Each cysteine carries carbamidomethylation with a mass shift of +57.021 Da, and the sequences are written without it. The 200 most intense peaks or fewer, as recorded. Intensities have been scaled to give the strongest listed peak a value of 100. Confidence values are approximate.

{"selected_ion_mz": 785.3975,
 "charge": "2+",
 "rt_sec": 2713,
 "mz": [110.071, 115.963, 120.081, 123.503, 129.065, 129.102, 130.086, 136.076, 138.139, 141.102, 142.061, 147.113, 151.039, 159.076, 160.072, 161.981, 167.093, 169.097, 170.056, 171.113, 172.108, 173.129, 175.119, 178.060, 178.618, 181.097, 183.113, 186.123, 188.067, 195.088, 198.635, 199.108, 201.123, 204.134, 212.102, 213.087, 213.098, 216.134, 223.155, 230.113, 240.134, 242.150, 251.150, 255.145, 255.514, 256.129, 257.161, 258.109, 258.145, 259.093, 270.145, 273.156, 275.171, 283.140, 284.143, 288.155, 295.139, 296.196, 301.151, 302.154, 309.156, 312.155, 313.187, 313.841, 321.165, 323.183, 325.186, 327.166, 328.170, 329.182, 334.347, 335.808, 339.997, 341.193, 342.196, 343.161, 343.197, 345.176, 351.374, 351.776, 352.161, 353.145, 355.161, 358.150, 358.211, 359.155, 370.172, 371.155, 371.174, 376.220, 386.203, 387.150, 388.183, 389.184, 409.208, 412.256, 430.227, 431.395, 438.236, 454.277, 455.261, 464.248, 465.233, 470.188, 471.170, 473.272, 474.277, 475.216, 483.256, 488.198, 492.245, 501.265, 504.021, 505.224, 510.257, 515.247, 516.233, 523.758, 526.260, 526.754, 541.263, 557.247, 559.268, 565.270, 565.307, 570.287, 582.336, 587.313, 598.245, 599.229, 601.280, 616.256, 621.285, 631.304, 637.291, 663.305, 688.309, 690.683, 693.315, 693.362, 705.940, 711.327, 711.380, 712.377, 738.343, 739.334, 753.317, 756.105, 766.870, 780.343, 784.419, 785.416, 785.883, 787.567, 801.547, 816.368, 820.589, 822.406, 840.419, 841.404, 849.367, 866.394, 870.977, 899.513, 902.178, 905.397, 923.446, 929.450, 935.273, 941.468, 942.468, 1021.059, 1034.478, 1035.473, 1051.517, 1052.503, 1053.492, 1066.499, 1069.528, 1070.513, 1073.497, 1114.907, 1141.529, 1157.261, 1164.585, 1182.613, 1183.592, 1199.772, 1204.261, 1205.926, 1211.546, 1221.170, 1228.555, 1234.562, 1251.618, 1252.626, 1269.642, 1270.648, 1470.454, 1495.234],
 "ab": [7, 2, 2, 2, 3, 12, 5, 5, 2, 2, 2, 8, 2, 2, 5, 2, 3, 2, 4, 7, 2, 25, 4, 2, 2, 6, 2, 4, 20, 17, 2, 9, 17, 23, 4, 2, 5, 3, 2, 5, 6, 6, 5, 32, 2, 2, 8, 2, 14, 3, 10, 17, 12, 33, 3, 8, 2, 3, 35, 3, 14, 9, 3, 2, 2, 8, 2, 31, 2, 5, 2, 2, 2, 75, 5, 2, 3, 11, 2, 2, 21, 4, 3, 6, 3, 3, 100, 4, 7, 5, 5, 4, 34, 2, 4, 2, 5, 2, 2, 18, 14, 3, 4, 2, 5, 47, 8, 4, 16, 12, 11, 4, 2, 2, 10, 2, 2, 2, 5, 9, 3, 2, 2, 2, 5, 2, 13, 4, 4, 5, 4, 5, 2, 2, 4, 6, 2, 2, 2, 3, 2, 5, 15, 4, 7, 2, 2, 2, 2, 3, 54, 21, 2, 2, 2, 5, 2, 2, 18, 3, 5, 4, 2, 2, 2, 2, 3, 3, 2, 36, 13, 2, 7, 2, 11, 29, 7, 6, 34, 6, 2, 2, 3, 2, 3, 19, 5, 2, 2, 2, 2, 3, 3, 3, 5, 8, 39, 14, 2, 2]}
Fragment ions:
m/z 370.172: b4-H2O
m/z 341.193: y3
m/z 473.272: a5
m/z 1269.642: y11
m/z 941.468: y8
m/z 301.151: b3
m/z 388.183: b4
m/z 1069.528: y9
m/z 283.140: b3-H2O
m/z 1052.503: y9-NH3
m/z 173.129: int SI-CO
m/z 204.134: y2
m/z 188.067: b2
m/z 1182.613: y10
m/z 454.277: y4
m/z 840.419: y7
m/z 195.088: int HG
m/z 273.156: a3
m/z 201.123: int SI
m/z 483.256: b5-H2O
m/z 711.380: y6
m/z 1270.648: y11 iso1
m/z 942.468: y8 iso1
m/z 582.336: y5
m/z 129.102: y1-H2O
m/z 488.198: int QTEE
m/z 1051.517: y9-H2O
m/z 270.145: int SIS-H2O
m/z 526.754: y9-NH3++
m/z 1252.626: y11-NH3
m/z 147.113: y1
m/z 474.277: a5 iso1
m/z 323.183: y3-H2O
m/z 288.155: int SIS
m/z 110.071: H immonium
m/z 371.174: b4-H2O iso1
m/z 242.150: int IQ
m/z 430.227: int SIQT
m/z 526.260: y9-H2O++
m/z 230.113: int QT
m/z 329.182: int SIQ
m/z 130.086: y1-NH3
m/z 160.072: a2
m/z 251.150: int IH
m/z 342.196: y3 iso1
m/z 565.307: y5-NH3
m/z 170.056: b2-H2O
m/z 387.150: int EEQ
m/z 186.123: y2-H2O
m/z 212.102: int QT-H2O
m/z 712.377: y6 iso1
m/z 501.265: b5
m/z 841.404: b8-H2O
m/z 284.143: b3-H2O iso1
m/z 693.362: y6-H2O
m/z 359.155: int QTE
m/z 167.093: int HG-CO
m/z 343.197: int IQT
m/z 259.093: int EE
m/z 302.154: b3 iso1
m/z 822.406: y7-H2O
m/z 258.109: int EQ
m/z 223.155: int IH-CO
m/z 389.184: b4 iso1
m/z 183.113: int SI-H2O
m/z 325.186: int IQT-H2O
Proposed peptide: [Carbamyl]-GSISIQTEEQIHGK
Chance of being right: 99%
Not ruled out: none close
Modifications: carbamylation on the N-terminus
Elemental formula: C65H108N20O25
Calculated monoisotopic mass: 1568.7794 Da
Precursor error: +0.6 ppm
Matched intensity: 60%
Protein match: Semenogelin-2 (SEMG2, Q02383)
Residues: 372-385
Species: Homo sapiens

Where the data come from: The sample under study is from Homo sapiens. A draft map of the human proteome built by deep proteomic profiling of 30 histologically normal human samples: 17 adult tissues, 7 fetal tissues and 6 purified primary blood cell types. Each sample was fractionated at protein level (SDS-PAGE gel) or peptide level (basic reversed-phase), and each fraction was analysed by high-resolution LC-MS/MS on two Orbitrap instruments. Experimental condition: clinical group: histologically normal; time: adult; material: prostate; extract: basic reversed-phase peptide fractionation; method: basic reversed-phase fractionation, LTQ Orbitrap Elite; fraction: 21. The digestion used trypsin. Acquired with HCD fragmentation.